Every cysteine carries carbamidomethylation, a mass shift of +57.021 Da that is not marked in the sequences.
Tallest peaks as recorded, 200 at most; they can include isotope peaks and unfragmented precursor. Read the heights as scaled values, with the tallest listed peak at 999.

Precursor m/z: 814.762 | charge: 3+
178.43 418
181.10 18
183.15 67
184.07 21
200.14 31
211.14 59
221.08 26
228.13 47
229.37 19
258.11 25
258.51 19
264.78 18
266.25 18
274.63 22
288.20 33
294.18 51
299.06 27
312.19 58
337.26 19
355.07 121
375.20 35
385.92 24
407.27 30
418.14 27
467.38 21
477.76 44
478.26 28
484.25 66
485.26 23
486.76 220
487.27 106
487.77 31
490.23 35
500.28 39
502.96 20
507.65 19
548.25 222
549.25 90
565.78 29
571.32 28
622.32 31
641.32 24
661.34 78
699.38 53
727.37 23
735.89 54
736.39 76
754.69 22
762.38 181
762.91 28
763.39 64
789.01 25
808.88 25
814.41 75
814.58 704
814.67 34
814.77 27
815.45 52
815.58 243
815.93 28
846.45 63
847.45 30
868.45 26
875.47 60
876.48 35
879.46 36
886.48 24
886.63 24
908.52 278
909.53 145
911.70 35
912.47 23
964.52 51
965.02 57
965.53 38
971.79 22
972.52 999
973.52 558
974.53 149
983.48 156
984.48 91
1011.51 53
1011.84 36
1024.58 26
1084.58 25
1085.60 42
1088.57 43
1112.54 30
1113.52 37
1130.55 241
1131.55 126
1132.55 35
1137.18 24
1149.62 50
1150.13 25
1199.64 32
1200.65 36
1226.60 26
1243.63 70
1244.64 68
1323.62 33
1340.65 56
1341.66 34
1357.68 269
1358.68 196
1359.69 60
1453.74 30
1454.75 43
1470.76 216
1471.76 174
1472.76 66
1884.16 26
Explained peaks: y4 at 548.25, y4++ at 274.63, y5 at 661.34, y6 at 762.38, y7 at 875.47, y8 at 972.52, y8++ at 486.76, y9 at 1085.60, y10 at 1199.64, b7 at 641.32, b9 at 868.45, b10 at 983.48, b11 at 1130.55, b12 at 1243.63, b13 at 1357.68, b14 at 1470.76, y4-CH4SO at 484.25, y8-CH4SO at 908.52, y8-H2O++ at 477.76, b11-H2O at 1112.54, b11-NH3 at 1113.52, b12-NH3 at 1226.60, b13-NH3 at 1340.65, b14-NH3 at 1453.74, p+++ at 814.77, int IP-CO at 183.15, int IN-CO at 200.14, int IP at 211.14, int IN at 228.13, int GEA at 258.11, int PLT-H2O at 294.18, int PLT at 312.19, int FLN at 375.20, int NLDF at 490.23, y8-H2O++ 13C at 478.26, y4-CH4SO 13C at 485.26, y8++ 13C at 487.27, y8++ 13C2 at 487.77, y4 13C at 549.25, y6 13C at 763.39, y7 13C at 876.48, y8-CH4SO 13C at 909.53, y8 13C at 973.52, y8 13C2 at 974.53, b10 13C at 984.48, b11 13C at 1131.55, b11 13C2 at 1132.55, y10 13C at 1200.65, b12 13C at 1244.64, b13-NH3 13C at 1341.66, b13 13C at 1358.68, b13 13C2 at 1359.69, b14-NH3 13C at 1454.75, b14 13C at 1471.76, b14 13C2 at 1472.76
Proposed peptide: VGINGEANLDFLNIPLTIPEM[Oxidation]R
Conf.: confident, 98%
Molecular formula: C108H176N28O34S
Monoisotopic mass: 2441.2624 Da
Share of listed intensity explained: 65%
Cleavages seen: 11 of 21
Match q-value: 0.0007
Protein: Apolipoprotein B-100 (APOB, P04114)
Location: 3115-3136
Specificity: one end was not made by the enzyme
Residues whose order the peaks leave open: V1-A7, N8-L9, P19-R22

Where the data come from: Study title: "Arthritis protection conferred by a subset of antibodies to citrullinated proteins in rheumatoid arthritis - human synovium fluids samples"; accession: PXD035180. Sample from Homo sapiens. Recorded for this sample: material: synovial fluid, immunoprecipitated; clinical group: rheumatoid arthritis. Digestion: trypsin. Mass spectrometer Orbitrap Fusion Lumos, fragmentation HCD.